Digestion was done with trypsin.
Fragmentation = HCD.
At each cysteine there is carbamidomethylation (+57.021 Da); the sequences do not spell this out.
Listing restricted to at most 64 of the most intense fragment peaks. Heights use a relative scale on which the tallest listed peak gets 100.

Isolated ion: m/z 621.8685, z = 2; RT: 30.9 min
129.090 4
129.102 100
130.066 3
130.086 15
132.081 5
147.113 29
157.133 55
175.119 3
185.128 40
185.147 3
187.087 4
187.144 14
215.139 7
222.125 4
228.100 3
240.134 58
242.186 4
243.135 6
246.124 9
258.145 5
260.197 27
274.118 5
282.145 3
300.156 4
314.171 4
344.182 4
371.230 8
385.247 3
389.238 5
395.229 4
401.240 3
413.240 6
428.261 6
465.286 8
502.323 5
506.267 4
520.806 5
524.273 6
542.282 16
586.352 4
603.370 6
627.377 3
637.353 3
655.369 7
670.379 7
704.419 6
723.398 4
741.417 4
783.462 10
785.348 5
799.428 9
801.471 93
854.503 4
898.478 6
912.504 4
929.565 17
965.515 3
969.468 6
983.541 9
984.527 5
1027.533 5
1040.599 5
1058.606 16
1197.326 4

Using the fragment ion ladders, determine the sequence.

The precursor ion at m/z 621.8685 carries charge 2+, so its neutral mass is 1241.722 Da.

The y series goes from the C-terminus, and its starting value is water plus a proton (19.018):
y1 147.113: +128.095 = K
y2 260.197: +113.084 = L/I
y3 389.238: +129.041 = E
y4 502.323: +113.085 = L/I
y5 603.370: +101.047 = T
y6 704.419: +101.049 = T
y7 801.471: +97.052 = P
y8 929.565: +128.094 = K
y9 1058.606: +129.041 = E
Gap between the last y ion and the whole peptide (MH+): 184.12 = a gap that fits A + L/I (order open)

b ladder (N-terminus first), start = proton (1.007):
b2 185.128: +184.121 = a gap that fits A + L/I (order open)
b3 314.171: +129.043 = E
b ion 741.417: +427.246 = a stretch that the mass alone does not identify
b ion 854.503: +113.086 = L/I
b ion 983.541: +129.038 = E
Between the last b ion and the whole peptide (MH+ - H2O): 241.18 = a gap that fits K + L/I (order open)

From these steps alone: <184.121>EKPTTLELK. Each L may be isoleucine.

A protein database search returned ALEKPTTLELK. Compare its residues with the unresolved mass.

The gap of 184.121 is AL, calculated 184.121.
Peptide mass: 1241.723 Da (calculated).

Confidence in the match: almost certain, 99%
Peaks accounted for:
147.113,y1
260.197,y2
389.238,y3
502.323,y4
603.370,y5
704.419,y6
801.471,y7
401.240,y7²⁺
929.565,y8
465.286,y8²⁺
1058.606,y9
586.352,y10²⁺
185.128,b2
314.171,b3
741.417,b7
854.503,b8
983.541,b9
129.102,y1-H2O
130.086,y1-NH3
242.186,y2-H2O
371.230,y3-H2O
783.462,y7-H2O
1040.599,y9-H2O
520.806,y9-H2O²⁺
723.398,b7-H2O
157.133,a2
187.144,int TL-CO
215.139,int TL
240.134,int EK-H2O
243.135,int LE
258.145,int EK
282.145,int PTT-H2O
300.156,int PTT
344.182,int TLE
413.240,int PTTL
542.282,int PTTLE
655.369,int PTTLEL